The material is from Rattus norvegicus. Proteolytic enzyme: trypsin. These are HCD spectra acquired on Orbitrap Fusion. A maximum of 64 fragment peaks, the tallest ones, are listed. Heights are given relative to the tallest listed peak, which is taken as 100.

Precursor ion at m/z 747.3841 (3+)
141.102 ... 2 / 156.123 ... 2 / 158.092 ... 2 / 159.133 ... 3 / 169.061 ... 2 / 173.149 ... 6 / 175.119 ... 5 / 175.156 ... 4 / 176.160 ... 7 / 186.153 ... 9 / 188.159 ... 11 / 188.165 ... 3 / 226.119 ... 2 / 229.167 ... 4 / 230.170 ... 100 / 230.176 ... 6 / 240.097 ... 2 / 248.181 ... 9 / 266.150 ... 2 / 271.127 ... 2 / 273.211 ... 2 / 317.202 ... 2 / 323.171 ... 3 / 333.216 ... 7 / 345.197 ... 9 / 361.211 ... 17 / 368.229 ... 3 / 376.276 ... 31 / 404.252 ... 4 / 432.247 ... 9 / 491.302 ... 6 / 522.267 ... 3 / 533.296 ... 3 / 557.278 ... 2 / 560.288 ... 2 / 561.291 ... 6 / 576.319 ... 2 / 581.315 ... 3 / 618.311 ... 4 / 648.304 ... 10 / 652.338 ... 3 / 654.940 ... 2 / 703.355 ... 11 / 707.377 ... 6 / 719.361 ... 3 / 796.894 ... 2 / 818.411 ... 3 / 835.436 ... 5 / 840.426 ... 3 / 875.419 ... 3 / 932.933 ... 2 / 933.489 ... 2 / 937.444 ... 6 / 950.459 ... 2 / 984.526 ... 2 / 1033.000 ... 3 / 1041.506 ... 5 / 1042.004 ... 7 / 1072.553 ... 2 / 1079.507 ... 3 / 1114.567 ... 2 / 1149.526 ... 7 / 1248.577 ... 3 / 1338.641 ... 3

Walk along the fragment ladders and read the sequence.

The precursor's neutral mass is 2239.130 Da, given m/z 747.3841 and charge 3+.

y ions in order from the C-terminus, measured from water plus a proton (19.018):
y1 376.276: +357.258 = K(+229.16)
y2 491.302: +115.026 = D
y4 707.377: +216.075 = perhaps D + T, or E + S (order unknown)
y5 835.436: +128.059 = Q
y6 950.459: +115.023 = D
y7 1079.507: +129.048 = E
From the last y ion up to MH+: 1160.63 = an open gap

Reading from the N-terminal end, the b series starts at a proton (1.007):
b1 361.211: +360.204 = M with the terminal +229.16
b2 432.247: +71.036 = A
b3 561.291: +129.044 = E
b4 618.311: +57.020 = G

From b 618.311, y 1079.507 and the neutral mass: 543.33 = perhaps K(+229.16) + W (order unknown)

Together the steps give [TMT6plex]-MAEG<543.33>EDQ<216.075>DK[TMT6plex], with each open stretch written as its mass.

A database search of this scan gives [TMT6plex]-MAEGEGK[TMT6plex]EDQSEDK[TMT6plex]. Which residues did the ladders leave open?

EGK[TMT6plex] weighs 543.322, for the gap of 543.33.
SE weighs 216.075, for the gap of 216.075.
The peptide's calculated mass is 2239.125 Da.

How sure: secure
Matched peaks: intact tag 230.170, a1 333.216, b1 361.211, y1 376.276, a2 404.252, b2 432.247, y2 491.302, a3 533.296, b3 561.291, b7^2 581.315, b4 618.311, b9^2 703.355, y4 707.377, y5-NH3 818.411, y5 835.436, y11^2 840.426, b12^2 875.419, b13^2 932.933, y6 950.459, y7 1079.507